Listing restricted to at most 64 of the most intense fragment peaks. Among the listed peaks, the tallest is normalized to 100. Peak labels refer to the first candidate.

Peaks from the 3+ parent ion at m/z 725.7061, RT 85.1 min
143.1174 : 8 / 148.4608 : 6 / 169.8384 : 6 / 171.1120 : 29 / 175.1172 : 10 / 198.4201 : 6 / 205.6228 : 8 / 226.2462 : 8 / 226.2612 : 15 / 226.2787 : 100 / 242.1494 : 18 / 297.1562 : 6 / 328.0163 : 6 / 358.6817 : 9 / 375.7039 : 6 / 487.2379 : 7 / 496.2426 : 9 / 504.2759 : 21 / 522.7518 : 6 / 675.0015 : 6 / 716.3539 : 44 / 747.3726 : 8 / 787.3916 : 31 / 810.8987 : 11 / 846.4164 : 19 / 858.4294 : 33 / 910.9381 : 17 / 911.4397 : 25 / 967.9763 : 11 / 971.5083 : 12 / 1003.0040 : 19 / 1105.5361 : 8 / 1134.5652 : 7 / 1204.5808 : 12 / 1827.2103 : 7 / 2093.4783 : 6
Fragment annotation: nothing assigned
Possible identities: no reliable match
Measured neutral mass: 2174.096 Da

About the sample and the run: Species in the dataset: Synechocystis sp. PCC 6803 and Chlamydomonas reinhardtii. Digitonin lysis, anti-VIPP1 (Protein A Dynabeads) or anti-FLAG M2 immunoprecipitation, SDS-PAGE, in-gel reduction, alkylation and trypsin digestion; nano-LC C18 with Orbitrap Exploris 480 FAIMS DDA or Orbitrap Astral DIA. Conditions of this sample: extract: co-immunoprecipitation eluate, in-gel trypsin digest. The enzyme used for digestion was trypsin. Fragmented using HCD.